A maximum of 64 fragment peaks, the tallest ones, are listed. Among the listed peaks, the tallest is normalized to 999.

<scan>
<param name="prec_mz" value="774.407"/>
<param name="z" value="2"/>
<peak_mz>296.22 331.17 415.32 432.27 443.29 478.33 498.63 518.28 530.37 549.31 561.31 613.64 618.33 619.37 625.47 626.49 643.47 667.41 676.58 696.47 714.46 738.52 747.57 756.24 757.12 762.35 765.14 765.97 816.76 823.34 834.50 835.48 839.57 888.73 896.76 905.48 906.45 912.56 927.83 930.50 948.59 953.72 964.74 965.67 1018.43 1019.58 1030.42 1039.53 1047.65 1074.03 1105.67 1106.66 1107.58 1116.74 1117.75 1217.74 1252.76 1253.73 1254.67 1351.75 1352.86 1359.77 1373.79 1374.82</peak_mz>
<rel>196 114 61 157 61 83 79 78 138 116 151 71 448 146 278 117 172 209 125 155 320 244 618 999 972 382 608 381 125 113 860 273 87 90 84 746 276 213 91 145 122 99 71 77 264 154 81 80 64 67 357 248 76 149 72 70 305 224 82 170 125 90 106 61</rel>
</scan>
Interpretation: PVVFSLASEGETGVR (confidence 99%)
Modifications: none | Elemental formula: C68H110N18O23 | Calculated mass: 1546.7991 Da | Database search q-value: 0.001 | Order taken from the database: P1-V2, G13-V14
Annotated peaks:
296.22,b3
331.17,y3
432.27,y4
443.29,b4
530.37,b5
561.31,y5
618.33,y6
619.37,y6 isotope
625.47,b6-H2O
626.49,b6-H2O isotope
643.47,b6
667.41,y13-H2O^2+
676.58,y13^2+
696.47,b7-H2O
714.46,b7
747.57,y7
765.14,parent-H2O^2+
834.50,y8
835.48,y8 isotope
905.48,y9
906.45,y9 isotope
912.56,b9-H2O
930.50,b9
1018.43,y10
1019.58,y10 isotope
1105.67,y11
1106.66,y11 isotope
1116.74,b11
1117.75,b11 isotope
1217.74,b12
1252.76,y12
1253.73,y12 isotope
1351.75,y13
1352.86,y13 isotope
1373.79,b14
1374.82,b14 isotope

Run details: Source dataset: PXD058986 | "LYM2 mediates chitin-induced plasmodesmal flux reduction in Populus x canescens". organism=Populus tremula x Populus alba. Experimental condition: strain: INRA 717-1B4; material: leaf; extract: chitin bead affinity pull-down, SDS-PAGE gel slice in-gel tryptic digest. Peptides were generated by digestion with trypsin. Mass spectrometer used: LTQ Orbitrap Velos. Low-resolution MS/MS; allow 0.5 m/z on fragment masses.